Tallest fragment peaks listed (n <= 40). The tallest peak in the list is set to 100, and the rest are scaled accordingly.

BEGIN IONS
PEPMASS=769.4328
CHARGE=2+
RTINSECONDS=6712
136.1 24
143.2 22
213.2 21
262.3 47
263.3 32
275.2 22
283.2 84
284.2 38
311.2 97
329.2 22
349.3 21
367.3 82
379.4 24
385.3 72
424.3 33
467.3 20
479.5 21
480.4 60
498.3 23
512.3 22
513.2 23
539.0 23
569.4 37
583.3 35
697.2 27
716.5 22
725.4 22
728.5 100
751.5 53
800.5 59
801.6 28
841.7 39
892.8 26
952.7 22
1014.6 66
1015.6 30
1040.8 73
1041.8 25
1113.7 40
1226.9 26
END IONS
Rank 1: (+27.99)-LAATIAQLPDQIGAK
Estimated confidence: highly likely, 90%
Chemical formula: C68H116N18O22; Monoisotopic mass: 1536.8512 Da; Precursor mass error: -0.1 ppm; Measured neutral mass: 1536.851 Da
Peak annotations: b2 (213.2) | y3 (275.2) | b4-H2O (367.3) | b4 (385.3) | b5-H2O (480.4) | b5 (498.3) | b6 (569.4) | y7 (728.5) | y8 (841.7) | y10 (1040.8) | y10 M+1 (1041.8)

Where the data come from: Digestion: trypsin. Peptides were fragmented with HCD. Low-resolution MS/MS; allow 0.5 m/z on fragment masses.